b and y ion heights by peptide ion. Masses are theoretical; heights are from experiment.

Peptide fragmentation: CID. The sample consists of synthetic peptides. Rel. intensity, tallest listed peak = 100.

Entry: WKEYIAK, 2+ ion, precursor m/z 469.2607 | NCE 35
• 147.113: 4 y1
• 218.150: 7 y2
• 315.182: 8 b2
• 331.234: 2 y3
• 360.689: 1 b5^2
• 376.221: 3 y6^2
• 396.208: 1 b6^2
• 444.224: 4 b3
• 494.297: 12 y4
• 607.287: 1 b4
• 623.340: 100 y5
• 720.372: 6 b5
• 751.435: 22 y6
• 791.409: 11 b6

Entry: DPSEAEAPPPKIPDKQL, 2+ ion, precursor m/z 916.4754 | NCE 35
• 260.160: 1 y2
• 300.119: 1 b3
• 388.255: 2 y3
• 429.162: 2 b4
• 500.199: 3 b5
• 503.282: 1 y4
• 518.313: 1 y9^2
• 560.269: 1 b11^2
• 566.840: 3 y10^2
• 600.335: 14 y5
• 602.358: 1 y11^2
• 616.812: 1 b12^2
• 629.241: 8 b6
• 665.338: 1 b13^2
• 666.880: 1 y12^2
• 700.278: 35 b7
• 702.398: 3 y13^2
• 713.419: 5 y6
• 722.851: 1 b14^2
• 766.920: 2 y14^2
• 786.899: 2 b15^2
• 797.331: 3 b8
• 810.436: 7 y15^2
• 841.514: 4 y7
• 850.928: 14 b16^2
• 858.962: 100 y16^2
• 894.384: 1 b9
• 938.567: 2 y8
• 991.437: 1 b10
• 1035.620: 8 y9
• 1119.532: 1 b11
• 1132.672: 73 y10
• 1203.710: 10 y11
• 1232.616: 19 b12
• 1329.668: 1 b13
• 1332.752: 3 y12
• 1403.789: 2 y13
• 1444.695: 3 b14
• 1532.832: 1 y14
• 1572.790: 2 b15
• 1619.864: 1 y15

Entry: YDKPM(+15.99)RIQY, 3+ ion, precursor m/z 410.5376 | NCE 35
• 182.081: 7 y1
• 279.098: 3 b2
• 290.166: 1 y4^2
• 310.140: 1 y2
• 326.144: 1 b5^2
• 363.684: 1 y5^2
• 404.195: 1 b6^2
• 423.224: 1 y3
• 460.737: 2 b7^2
• 476.258: 17 y7^2
• 504.245: 1 b4
• 524.766: 27 b8^2
• 533.771: 100 y8^2
• 579.325: 1 y4
• 651.281: 1 b5
• 726.360: 1 y5
• 807.382: 1 b6
• 823.413: 2 y6
• 920.466: 1 b7
• 1066.535: 1 y8

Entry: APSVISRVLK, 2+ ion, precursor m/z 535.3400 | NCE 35
• 169.097: 6 b2
• 256.129: 7 b3
• 260.197: 9 y2
• 355.198: 11 b4
• 356.211: 7 b7^2
• 358.245: 3 y6^2
• 359.265: 5 y3
• 405.745: 12 b8^2
• 407.779: 6 y7^2
• 451.295: 35 y8^2
• 462.287: 12 b9^2
• 468.282: 8 b5
• 499.821: 100 y9^2
• 515.366: 9 y4
• 555.314: 1 b6
• 602.398: 41 y5
• 711.415: 10 b7
• 715.482: 68 y6
• 810.483: 33 b8
• 814.551: 15 y7
• 901.583: 37 y8
• 923.567: 55 b9
• 998.636: 1 y9

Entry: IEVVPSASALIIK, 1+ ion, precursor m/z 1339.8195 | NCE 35
• 441.271: 2 b4
• 486.365: 6 y4
• 538.324: 1 b5
• 557.402: 5 y5
• 625.356: 3 b6
• 644.434: 9 y6
• 696.393: 5 b7
• 715.471: 6 y7
• 783.425: 4 b8
• 802.503: 2 y8
• 854.462: 19 b9
• 899.556: 100 y9
• 967.546: 44 b10
• 998.624: 17 y10
• 1080.630: 49 b11
• 1097.693: 24 y11
• 1193.714: 19 b12
• 1226.735: 2 y12

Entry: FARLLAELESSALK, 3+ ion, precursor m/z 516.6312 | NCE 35
• 147.113: 1 y1
• 166.121: 1 y3^2
• 188.111: 1 b3^2
• 219.113: 1 b2
• 253.153: 1 y5^2
• 260.197: 5 y2
• 301.195: 4 b5^2
• 317.674: 3 y6^2
• 331.234: 6 y3
• 336.713: 9 b6^2
• 374.216: 34 y7^2
• 375.214: 4 b3
• 401.235: 28 b7^2
• 418.266: 13 y4
• 438.737: 7 y8^2
• 457.777: 68 b8^2
• 474.256: 6 y9^2
• 488.298: 6 b4
• 505.298: 71 y5
• 522.298: 1 b9^2
• 565.814: 10 b10^2
• 587.340: 1 y11^2
• 601.382: 15 b5
• 609.330: 1 b11^2
• 634.341: 100 y6
• 644.848: 8 b12^2
• 665.390: 5 y12^2
• 672.419: 21 b6
• 701.390: 16 b13^2
• 747.425: 37 y7
• 801.462: 48 b7
• 876.467: 6 y8
• 914.546: 7 b8
• 947.504: 3 y9
• 1043.588: 1 b9
• 1060.589: 1 y10
• 1288.690: 1 b12

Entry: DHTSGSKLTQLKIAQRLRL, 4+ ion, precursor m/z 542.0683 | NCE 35
• 177.574: 1 b3^2
• 186.468: 1 y4^3
• 201.147: 2 y3^2
• 221.090: 1 b4^2
• 229.154: 7 y5^3
• 238.445: 1 b7^3
• 249.601: 1 b5^2
• 253.093: 100 b2
• 276.140: 1 b8^3
• 279.198: 1 y4^2
• 288.203: 1 y2
• 290.527: 2 y7^3
• 293.117: 3 b6^2
• 333.226: 2 y8^3
• 343.227: 3 y5^2
• 352.509: 1 b10^3
• 354.141: 16 b3
• 357.164: 2 b7^2
• 370.921: 3 y9^3
• 378.746: 7 y6^2
• 401.287: 3 y3
• 413.607: 9 y10^3
• 413.706: 9 b8^2
• 432.902: 4 b12^3
• 435.288: 11 y7^2
• 464.230: 5 b9^2
• 484.984: 66 y12^3
• 494.275: 10 b14^3
• 498.194: 12 b5
• 499.335: 58 y8^2
• 527.682: 12 y13^3
• 555.877: 34 y9^2
• 556.693: 37 y14^3
• 557.388: 24 y4
• 585.226: 10 b6
• 619.906: 49 y10^2
• 626.690: 40 b17^3
• 648.849: 9 b12^2
• 670.430: 94 y11^2
• 678.724: 15 b18^3
• 685.447: 5 y5
• 705.391: 3 b13^2
• 713.321: 13 b7
• 726.972: 88 y12^2
• 756.484: 5 y6
• 791.020: 8 y13^2
• 826.405: 4 b8
• 834.536: 13 y14^2
• 863.047: 10 y15^2
• 869.568: 1 y7
• 906.562: 4 y16^2
• 927.453: 1 b9
• 939.531: 1 b17^2
• 997.663: 1 y8
• 1025.616: 1 y18^2
• 1055.512: 1 b10
• 1110.747: 1 y9
• 1168.596: 1 b11
• 1238.806: 1 y10